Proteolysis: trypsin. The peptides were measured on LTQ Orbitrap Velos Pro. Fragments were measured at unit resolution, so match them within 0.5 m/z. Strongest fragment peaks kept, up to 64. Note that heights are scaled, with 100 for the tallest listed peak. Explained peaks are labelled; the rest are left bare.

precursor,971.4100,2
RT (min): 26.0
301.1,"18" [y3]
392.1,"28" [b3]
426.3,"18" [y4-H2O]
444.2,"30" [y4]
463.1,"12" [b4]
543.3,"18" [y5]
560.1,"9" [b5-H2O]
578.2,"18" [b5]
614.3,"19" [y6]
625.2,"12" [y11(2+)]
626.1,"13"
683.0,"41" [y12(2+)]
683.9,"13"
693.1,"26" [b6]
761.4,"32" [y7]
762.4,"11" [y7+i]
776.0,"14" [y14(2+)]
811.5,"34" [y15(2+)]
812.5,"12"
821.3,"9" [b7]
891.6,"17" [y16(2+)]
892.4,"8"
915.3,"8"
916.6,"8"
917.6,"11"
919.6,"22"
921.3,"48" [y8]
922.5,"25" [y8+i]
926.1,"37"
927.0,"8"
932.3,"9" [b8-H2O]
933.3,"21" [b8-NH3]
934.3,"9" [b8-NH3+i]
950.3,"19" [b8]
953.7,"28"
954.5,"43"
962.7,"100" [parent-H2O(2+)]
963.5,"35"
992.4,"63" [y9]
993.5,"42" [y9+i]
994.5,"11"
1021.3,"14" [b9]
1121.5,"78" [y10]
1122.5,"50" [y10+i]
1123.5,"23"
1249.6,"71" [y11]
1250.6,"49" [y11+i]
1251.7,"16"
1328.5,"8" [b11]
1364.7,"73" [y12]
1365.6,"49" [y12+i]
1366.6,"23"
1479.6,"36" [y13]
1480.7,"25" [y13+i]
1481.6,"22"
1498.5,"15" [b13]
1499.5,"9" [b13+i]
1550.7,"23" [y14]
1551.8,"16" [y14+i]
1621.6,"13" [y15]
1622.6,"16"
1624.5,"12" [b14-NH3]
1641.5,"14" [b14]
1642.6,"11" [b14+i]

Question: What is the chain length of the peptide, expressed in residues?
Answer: Length: 17 residues.

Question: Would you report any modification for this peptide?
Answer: Yes; carbamidomethylation on C1, carbamidomethylation on C2, carbamidomethylation on C10 and methylation on E14.

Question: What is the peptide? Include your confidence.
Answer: C[Carbamidomethyl]C[Carbamidomethyl]AADDKEAC[Carbamidomethyl]FAVE[Methyl]GPK
Confidence in the match: 0.90

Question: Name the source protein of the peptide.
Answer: Albumin (ALB, P02769, Bos taurus), residues 581 to 597.

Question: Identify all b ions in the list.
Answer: b3, b4, b5, b6, b7, b8, b9, b11, b13 and b14.